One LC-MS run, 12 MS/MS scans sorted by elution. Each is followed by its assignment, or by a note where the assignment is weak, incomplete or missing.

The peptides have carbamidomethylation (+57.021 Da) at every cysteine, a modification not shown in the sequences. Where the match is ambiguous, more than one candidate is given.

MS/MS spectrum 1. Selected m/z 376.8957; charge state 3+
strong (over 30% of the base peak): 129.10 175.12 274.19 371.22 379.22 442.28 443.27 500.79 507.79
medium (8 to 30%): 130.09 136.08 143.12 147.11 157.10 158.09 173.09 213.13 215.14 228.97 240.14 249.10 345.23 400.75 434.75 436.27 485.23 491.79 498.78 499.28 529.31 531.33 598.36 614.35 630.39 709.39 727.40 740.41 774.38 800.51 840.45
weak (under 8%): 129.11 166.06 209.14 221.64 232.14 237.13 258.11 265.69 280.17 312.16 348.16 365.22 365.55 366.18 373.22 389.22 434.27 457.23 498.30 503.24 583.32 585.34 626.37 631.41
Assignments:
175.12 y1 +R
531.33 y4 +VKE
630.39 y5 +V
500.79 y8(2+) +LQE
499.28 b4
598.36 b5 +V
158.09 y1-NH3
491.79 y8-H2O(2+)
371.22 prec-NH3(3+)
129.11 imm R
First choice: KLQEVVKER (confidence 0.60)

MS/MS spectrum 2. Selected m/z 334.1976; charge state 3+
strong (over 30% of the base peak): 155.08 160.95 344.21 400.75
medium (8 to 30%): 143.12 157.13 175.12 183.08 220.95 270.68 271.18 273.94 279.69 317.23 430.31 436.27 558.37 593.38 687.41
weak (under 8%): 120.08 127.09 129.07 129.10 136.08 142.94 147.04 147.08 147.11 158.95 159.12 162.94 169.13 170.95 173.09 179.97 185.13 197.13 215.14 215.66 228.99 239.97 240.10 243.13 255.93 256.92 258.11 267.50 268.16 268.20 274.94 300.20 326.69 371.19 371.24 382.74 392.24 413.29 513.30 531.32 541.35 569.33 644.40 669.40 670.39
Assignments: no ion series assigned
First choice: unassigned

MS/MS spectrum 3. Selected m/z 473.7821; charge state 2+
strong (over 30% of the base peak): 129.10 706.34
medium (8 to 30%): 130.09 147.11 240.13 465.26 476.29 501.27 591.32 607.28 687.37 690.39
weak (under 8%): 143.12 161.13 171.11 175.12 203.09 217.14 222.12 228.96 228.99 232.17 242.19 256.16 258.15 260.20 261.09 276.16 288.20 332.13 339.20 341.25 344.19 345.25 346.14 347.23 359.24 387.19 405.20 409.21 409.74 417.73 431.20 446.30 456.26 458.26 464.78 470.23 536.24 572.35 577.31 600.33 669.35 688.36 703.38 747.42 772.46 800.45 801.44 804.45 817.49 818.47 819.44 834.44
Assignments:
147.11 y1 +K
260.20 y2 +L
347.23 y3 +S
446.30 y4 +V
818.47 y8
501.27 b5
600.33 b6 +V
687.37 b7 +S
344.19 b7(2+)
800.45 b8 +L
129.10 y1-H2O
130.09 y1-NH3
242.19 y2-H2O
801.44 y8-NH3
669.35 b7-H2O
772.46 a8
464.78 prec-H2O(2+)
240.13 int GTV-H2O
258.15 int GTV
First choice: KGTVDVSLK (confidence 0.80)

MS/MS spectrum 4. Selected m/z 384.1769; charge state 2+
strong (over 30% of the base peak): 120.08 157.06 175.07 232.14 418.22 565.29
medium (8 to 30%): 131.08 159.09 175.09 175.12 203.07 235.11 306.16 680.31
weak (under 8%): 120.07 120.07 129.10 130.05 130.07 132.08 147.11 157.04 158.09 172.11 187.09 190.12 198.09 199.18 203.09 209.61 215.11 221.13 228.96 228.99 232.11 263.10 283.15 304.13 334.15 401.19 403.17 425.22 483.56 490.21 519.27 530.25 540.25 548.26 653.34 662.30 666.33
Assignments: no ion series assigned
First choice: unknown

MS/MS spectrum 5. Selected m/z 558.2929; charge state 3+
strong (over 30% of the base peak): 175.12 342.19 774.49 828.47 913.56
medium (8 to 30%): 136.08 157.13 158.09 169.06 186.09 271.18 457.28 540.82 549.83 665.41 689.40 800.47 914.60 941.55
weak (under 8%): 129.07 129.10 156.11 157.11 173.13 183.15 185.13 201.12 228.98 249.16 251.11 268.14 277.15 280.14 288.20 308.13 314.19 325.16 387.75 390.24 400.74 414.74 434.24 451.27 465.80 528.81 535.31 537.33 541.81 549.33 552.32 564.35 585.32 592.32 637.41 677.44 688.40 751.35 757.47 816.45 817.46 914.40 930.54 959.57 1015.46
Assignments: no ion series assigned
First choice: unknown

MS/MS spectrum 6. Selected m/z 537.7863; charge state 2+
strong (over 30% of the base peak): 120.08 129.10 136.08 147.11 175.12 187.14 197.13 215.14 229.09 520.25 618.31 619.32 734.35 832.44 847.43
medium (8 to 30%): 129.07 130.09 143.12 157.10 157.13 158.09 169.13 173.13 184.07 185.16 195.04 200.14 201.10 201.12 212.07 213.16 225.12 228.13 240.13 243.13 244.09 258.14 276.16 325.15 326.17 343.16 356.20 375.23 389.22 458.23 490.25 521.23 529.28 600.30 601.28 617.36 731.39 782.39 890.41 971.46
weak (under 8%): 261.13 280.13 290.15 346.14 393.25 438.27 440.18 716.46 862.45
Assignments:
147.11 y1 +K
276.16 y2 +E
375.23 y3 +V
490.25 y4 +D
618.31 y5 +Q
731.39 y6 +I
832.44 y7 +T
243.13 b2 +EI
129.10 y1-H2O
130.09 y1-NH3
258.14 y2-H2O
600.30 y5-H2O
601.28 y5-NH3
225.12 b2-H2O
326.17 b3-H2O
782.39 b7-NH3
215.14 a2
458.23 int TIQD
First choice: EITIQDVEK (confidence 0.99)

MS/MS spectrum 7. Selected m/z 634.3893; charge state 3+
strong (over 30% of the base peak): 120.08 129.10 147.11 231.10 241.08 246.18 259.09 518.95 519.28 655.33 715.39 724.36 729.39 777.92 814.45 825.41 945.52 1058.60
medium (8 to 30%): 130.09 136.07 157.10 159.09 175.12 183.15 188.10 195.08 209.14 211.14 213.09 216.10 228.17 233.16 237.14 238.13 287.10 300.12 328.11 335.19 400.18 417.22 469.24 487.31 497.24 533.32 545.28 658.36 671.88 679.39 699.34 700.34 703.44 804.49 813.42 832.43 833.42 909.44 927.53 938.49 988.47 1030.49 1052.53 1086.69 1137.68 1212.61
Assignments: no ion series assigned
First choice: unknown
A peptide near this m/z would explain some peaks: KVIAIHTPLLVGLQGGQR/3 at m/z 634.05, with y1 175.12, b2 228.17, y4 417.22, y5 545.28, y6 658.36, y7 715.39, y8 814.45, y11 1137.68

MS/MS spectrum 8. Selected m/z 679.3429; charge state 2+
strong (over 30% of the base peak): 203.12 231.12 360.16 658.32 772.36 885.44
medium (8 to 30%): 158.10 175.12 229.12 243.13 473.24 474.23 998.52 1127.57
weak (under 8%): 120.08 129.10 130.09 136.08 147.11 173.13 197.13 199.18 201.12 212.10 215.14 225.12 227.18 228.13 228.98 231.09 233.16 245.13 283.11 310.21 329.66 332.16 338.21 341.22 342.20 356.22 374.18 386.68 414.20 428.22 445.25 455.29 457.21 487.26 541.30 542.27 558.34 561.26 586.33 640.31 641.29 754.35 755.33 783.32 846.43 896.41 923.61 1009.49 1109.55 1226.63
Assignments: no ion series assigned
First choice: none found

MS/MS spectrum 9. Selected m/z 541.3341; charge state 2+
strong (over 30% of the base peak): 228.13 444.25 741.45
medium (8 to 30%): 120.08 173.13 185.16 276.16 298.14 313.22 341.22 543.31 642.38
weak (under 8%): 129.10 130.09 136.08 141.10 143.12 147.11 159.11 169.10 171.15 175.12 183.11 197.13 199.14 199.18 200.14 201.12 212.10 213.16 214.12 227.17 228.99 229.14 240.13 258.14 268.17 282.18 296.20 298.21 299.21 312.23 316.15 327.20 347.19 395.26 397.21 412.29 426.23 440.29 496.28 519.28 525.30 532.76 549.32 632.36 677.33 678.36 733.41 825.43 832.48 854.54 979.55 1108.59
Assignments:
147.11 y1 +K
276.16 y2 +E
347.19 y3 +A
444.25 y4 +P
543.31 y5 +V
642.38 y6 +V
741.45 y7 +V
854.54 y8 +I
228.13 b3 +GGL
341.22 b4 +I
440.29 b5 +V
129.10 y1-H2O
130.09 y1-NH3
258.14 y2-H2O
525.30 y5-H2O
200.14 a3
313.22 a4
412.29 a5
141.10 int PA-CO
169.10 int PA
171.15 int VV-CO
185.16 int IV-CO
197.13 int VP
199.14 int VV
199.18 int LI-CO
213.16 int IV
227.17 int LI
268.17 int VPA
296.20 int VVP
298.14 int PAE
312.23 int IVV
395.26 int VVVP
397.21 int VPAE
First choice: GGLIVVVPAEK (confidence 0.99)

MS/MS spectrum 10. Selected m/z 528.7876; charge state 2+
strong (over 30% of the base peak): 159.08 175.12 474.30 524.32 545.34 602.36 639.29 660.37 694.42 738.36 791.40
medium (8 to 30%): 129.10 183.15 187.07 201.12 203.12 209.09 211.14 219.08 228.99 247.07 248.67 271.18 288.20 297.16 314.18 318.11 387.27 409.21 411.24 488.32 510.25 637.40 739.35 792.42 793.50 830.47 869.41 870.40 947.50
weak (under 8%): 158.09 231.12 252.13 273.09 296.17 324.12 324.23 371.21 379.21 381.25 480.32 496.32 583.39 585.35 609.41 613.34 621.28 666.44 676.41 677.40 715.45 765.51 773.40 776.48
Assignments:
175.12 y1 +R
288.20 y2 +I
488.32 y4 +SL
602.36 y5 +N
715.45 y6 +I
830.47 y7 +D
158.09 y1-NH3
271.18 y2-NH3
209.09 b2-H2O
324.12 b3-H2O
First choice: EPDINSLIR (confidence 0.95)

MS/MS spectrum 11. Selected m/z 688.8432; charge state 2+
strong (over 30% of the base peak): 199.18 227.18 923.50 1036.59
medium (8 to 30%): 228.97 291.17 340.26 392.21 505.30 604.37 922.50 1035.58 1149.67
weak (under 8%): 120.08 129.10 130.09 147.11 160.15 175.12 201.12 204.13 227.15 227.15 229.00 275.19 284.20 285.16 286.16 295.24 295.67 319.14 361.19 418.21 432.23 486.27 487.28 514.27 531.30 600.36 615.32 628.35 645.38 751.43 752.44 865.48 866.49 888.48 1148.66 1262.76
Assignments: no ion series assigned
First choice: not identified
A peptide near this m/z would explain some peaks: LLLIGNFVLTSGK/2 at m/z 687.92, with y1 147.11, y2 204.13, b2 227.18, y3 291.17, b3 340.26, y4 392.21, y5 505.30, y6 604.37, y7 751.43, y8 865.48, y9 922.50, y10 1035.58

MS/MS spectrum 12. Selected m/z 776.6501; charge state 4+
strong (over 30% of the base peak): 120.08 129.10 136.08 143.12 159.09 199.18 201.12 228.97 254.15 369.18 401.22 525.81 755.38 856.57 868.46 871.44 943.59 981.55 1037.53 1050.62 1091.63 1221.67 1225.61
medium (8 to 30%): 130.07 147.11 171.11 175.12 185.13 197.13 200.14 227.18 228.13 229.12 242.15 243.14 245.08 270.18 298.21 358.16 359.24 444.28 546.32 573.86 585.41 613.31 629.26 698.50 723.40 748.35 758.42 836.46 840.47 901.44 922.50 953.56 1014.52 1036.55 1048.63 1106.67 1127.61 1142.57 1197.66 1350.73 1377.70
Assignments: no ion series assigned
First choice: unassigned

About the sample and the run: The sample: organism: Metallosphaera javensis; material: whole cells; treatment: none (host monoculture). Protein digestion was performed with trypsin. Recorded with HCD fragmentation (instrument: Orbitrap Exploris 480).